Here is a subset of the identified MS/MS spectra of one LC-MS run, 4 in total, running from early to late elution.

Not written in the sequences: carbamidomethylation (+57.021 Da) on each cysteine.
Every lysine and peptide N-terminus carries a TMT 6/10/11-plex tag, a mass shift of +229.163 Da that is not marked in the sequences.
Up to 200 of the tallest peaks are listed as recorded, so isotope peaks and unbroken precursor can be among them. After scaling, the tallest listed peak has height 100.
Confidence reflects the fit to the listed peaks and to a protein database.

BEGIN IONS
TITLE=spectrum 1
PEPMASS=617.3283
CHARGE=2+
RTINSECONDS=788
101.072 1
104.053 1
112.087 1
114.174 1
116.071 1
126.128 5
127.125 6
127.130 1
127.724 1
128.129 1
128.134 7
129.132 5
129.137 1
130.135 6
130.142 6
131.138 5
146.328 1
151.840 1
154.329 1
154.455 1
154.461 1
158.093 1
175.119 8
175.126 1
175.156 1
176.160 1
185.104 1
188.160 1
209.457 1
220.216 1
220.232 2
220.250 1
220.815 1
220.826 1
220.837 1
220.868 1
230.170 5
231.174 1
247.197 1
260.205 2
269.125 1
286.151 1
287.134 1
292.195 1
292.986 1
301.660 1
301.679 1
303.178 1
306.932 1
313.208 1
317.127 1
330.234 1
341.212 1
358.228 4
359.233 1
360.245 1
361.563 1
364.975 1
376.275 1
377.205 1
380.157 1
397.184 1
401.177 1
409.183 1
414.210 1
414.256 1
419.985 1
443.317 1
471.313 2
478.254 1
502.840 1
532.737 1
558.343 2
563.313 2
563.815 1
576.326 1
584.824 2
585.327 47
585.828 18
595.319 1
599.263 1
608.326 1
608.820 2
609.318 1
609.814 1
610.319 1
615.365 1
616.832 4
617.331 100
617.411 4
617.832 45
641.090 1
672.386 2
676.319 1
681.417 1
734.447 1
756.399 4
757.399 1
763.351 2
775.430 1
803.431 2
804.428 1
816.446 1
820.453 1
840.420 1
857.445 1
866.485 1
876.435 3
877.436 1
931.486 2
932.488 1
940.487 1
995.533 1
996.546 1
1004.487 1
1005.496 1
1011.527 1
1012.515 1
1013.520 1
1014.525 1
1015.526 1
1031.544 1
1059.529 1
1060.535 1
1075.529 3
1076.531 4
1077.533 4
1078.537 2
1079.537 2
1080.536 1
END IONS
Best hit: QLSGGMQQR
Match confidence: strong, 90%
PTMs: only the fixed ones; Precursor error: -6.3 ppm; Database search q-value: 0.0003
Interpreted peaks: 175.12 y1; 303.18 y2; 676.32 y6; 763.35 y7; 876.44 y8; 358.23 b1; 471.31 b2; 558.34 b3; 615.37 b4; 672.39 b5; 803.43 b6; 931.49 b7; 158.09 y1-NH3; 286.15 y2-NH3; 414.21 y3-NH3; 330.23 a1; 443.32 a2; 775.43 a6; 608.33 precursor-H2O^2; 608.82 precursor-NH3^2; 617.33 precursor^2; 317.13 internal GMQ; 101.07 imm(Q); 104.05 imm(M); 112.09 imm(R-NH3); 230.17 tag ion; 126.13 tag reporter; 127.13 tag reporter; 127.13 tag reporter; 128.13 tag reporter; 128.13 tag reporter; 129.13 tag reporter; 129.14 tag reporter; 130.14 tag reporter; 130.14 tag reporter; 131.14 tag reporter; 231.17 tag ion iso1; 359.23 b1 iso1; 609.32 precursor-NH3^2 iso1; 609.81 precursor-NH3^2 iso2; 610.32 precursor-NH3^2 iso3; 617.83 precursor^2 iso1; 804.43 b6 iso1; 877.44 y8 iso1; 932.49 b7 iso1
Another precursor seems to contribute: M(+15.99)TPVAANER (2+), giving 478.25 b2; 756.40 y7; 816.45 b6; 857.45 y8; 1059.53 b8

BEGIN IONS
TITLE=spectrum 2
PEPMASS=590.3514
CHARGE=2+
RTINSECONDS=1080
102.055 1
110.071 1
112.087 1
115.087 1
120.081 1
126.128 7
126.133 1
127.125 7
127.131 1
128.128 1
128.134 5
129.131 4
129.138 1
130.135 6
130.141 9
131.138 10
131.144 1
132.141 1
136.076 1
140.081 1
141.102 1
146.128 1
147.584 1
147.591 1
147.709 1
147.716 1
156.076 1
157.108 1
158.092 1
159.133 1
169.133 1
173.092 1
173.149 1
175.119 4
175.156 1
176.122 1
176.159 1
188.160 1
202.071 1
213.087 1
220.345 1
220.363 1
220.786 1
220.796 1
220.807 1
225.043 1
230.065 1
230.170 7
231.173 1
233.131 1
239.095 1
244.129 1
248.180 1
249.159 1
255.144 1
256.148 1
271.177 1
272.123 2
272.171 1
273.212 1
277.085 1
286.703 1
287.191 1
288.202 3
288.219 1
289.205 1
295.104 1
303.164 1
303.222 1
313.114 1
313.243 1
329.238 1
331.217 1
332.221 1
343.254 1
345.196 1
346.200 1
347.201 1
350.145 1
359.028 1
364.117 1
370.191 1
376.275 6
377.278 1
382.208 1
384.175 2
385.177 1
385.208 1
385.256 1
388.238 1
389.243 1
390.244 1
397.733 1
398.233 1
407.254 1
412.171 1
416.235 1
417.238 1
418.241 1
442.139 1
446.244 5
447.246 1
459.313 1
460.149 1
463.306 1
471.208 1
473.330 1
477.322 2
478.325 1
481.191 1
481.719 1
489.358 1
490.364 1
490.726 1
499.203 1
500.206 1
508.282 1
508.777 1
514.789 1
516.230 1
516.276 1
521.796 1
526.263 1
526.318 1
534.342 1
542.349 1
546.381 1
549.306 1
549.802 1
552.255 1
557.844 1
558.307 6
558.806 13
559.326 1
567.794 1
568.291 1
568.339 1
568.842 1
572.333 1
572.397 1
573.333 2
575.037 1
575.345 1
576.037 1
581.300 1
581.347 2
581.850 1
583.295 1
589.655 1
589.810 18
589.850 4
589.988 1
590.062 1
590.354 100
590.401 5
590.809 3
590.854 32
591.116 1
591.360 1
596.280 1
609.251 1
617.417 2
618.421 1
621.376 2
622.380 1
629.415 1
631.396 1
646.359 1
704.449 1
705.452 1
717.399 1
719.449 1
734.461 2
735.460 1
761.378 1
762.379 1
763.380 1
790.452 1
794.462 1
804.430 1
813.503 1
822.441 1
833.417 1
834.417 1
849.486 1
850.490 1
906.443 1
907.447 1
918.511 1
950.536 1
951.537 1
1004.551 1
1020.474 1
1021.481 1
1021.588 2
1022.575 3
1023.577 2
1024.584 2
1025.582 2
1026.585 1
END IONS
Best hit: TDISASK
Match confidence: very strong, 99%
PTMs: only the fixed ones; Precursor error: -2.5 ppm; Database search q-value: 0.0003
Interpreted peaks: 376.28 y1; 463.31 y2; 534.34 y3; 621.38 y4; 734.46 y5; 849.49 y6; 331.22 b1; 446.24 b2; 559.33 b3; 646.36 b4; 717.40 b5; 804.43 b6; 303.22 a1; 581.35 precursor-H2O^2; 590.35 precursor^2; 230.17 tag ion; 126.13 tag reporter; 126.13 tag reporter; 127.13 tag reporter; 127.13 tag reporter; 128.13 tag reporter; 128.13 tag reporter; 129.13 tag reporter; 129.14 tag reporter; 130.14 tag reporter; 130.14 tag reporter; 131.14 tag reporter; 131.14 tag reporter; 132.14 tag reporter iso1; 231.17 tag ion iso1; 332.22 b1 iso1; 377.28 y1 iso1; 447.25 b2 iso1; 581.85 precursor-H2O^2 iso1; 590.85 precursor^2 iso1; 591.36 precursor^2 iso2; 622.38 y4 iso1; 735.46 y5 iso1; 850.49 y6 iso1

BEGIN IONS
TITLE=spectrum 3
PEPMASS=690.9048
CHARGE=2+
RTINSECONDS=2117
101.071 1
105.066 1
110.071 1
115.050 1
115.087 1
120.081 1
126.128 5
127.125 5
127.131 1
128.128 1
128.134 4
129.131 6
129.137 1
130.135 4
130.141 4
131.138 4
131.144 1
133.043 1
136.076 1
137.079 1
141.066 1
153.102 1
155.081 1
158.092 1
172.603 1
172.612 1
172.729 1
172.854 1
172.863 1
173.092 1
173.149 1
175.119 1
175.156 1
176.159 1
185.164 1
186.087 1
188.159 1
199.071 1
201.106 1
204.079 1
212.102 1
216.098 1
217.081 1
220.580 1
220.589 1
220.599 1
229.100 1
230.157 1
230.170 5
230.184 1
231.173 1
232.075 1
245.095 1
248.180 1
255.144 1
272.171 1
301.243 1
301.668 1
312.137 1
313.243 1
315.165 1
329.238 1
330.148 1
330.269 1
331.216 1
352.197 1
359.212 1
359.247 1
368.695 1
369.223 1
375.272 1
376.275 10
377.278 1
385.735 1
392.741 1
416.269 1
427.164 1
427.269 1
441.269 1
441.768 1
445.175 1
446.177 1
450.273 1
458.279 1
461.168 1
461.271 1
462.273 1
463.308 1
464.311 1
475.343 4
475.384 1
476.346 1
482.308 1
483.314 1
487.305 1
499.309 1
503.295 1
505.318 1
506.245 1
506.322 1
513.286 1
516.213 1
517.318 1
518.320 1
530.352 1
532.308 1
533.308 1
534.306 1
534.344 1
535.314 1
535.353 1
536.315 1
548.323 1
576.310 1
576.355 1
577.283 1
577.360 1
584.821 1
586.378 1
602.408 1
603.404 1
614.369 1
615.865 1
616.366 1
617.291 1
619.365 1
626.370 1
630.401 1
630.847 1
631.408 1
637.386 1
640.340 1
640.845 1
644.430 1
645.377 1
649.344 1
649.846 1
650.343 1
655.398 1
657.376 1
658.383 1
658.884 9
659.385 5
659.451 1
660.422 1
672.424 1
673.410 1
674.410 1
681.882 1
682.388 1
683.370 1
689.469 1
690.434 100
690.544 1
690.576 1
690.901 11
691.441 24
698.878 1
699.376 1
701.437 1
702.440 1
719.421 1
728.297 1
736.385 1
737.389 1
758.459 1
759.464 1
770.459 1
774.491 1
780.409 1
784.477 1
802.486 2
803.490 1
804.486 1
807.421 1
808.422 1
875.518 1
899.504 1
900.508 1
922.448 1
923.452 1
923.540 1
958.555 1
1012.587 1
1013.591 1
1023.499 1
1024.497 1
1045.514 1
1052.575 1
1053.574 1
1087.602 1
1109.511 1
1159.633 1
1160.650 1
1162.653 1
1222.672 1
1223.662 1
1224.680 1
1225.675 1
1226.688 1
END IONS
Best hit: VEQALELPPR
Match confidence: strong, 90%
PTMs: only the fixed ones; Precursor error: -1.8 ppm; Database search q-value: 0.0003
Interpreted peaks: 175.12 y1; 272.17 y2; 369.22 y3; 482.31 y4; 1052.58 y9; 329.24 b1; 458.28 b2; 657.38 b4; 770.46 b5; 899.50 b6; 1012.59 b7; 158.09 y1-NH3; 255.14 y2-NH3; 352.20 y3-NH3; 301.24 a1; 690.90 precursor^2; 101.07 imm(Q); 230.17 tag ion; 126.13 tag reporter; 127.13 tag reporter; 127.13 tag reporter; 128.13 tag reporter; 128.13 tag reporter; 129.13 tag reporter; 129.14 tag reporter; 130.14 tag reporter; 130.14 tag reporter; 131.14 tag reporter; 131.14 tag reporter; 231.17 tag ion iso1; 483.31 y4 iso1; 900.51 b6 iso1; 1013.59 b7 iso1; 1053.57 y9 iso1

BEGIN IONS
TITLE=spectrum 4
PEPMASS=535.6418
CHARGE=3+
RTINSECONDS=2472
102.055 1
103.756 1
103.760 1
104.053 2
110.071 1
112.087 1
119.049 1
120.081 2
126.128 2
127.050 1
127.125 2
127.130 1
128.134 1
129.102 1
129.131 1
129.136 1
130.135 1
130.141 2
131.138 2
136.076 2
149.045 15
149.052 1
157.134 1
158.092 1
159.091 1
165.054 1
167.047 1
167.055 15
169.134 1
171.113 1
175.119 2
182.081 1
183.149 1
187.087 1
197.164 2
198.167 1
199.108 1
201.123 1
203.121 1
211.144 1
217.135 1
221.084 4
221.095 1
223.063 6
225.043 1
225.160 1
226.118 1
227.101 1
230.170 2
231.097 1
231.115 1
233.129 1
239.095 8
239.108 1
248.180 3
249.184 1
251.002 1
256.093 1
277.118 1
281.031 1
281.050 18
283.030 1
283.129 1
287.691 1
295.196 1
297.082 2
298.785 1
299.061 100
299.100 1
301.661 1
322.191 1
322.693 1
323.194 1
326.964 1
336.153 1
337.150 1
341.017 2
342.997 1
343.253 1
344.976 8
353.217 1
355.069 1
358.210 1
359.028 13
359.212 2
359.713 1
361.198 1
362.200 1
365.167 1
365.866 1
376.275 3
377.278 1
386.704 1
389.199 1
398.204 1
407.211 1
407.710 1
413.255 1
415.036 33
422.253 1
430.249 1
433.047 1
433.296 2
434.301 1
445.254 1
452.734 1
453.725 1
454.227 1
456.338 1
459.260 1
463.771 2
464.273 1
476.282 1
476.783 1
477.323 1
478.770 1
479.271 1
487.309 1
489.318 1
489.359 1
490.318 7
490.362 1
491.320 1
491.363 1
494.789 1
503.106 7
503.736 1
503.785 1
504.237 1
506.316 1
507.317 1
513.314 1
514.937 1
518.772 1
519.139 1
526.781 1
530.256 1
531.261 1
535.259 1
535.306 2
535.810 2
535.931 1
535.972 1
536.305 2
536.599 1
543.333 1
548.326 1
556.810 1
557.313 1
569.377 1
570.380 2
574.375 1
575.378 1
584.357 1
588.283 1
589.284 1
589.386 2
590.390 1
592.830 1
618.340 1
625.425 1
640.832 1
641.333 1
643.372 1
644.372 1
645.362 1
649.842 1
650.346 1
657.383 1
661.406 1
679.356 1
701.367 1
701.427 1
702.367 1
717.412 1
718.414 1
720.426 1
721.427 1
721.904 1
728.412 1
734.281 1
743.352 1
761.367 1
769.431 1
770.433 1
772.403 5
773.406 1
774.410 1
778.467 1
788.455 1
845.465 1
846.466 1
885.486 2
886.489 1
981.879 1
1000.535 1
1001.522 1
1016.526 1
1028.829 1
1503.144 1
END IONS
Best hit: EGDGIAIMVGGK
Match confidence: strong, 90%
PTMs: only the fixed ones; Precursor error: +1.6 ppm; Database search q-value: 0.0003
Interpreted peaks: 376.28 y1; 433.30 y2; 490.32 y3; 589.39 y4; 295.20 y4^2; 720.43 y5; 359.21 b1; 531.26 b3; 588.28 b4; 701.37 b5; 772.40 b6; 885.49 b7; 1016.53 b8; 102.06 imm(E); 104.05 imm(M); 230.17 tag ion; 126.13 tag reporter; 127.13 tag reporter; 127.13 tag reporter; 128.13 tag reporter; 129.13 tag reporter; 129.14 tag reporter; 130.14 tag reporter; 130.14 tag reporter; 131.14 tag reporter; 377.28 y1 iso1; 434.30 y2 iso1; 491.32 y3 iso1; 589.28 b4 iso1; 590.39 y4 iso1; 702.37 b5 iso1; 721.43 y5 iso1; 773.41 b6 iso1; 774.41 b6 iso2; 886.49 b7 iso1

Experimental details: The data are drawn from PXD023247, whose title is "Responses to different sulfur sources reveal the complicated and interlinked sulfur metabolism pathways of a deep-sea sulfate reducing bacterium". In terms of species, the sample is from Oceanidesulfovibrio marinus. The sample: run type: fraction series; strain: CS1; material: cells. The sample was digested using trypsin. Note that the data were acquired on Q Exactive Plus with HCD fragmentation.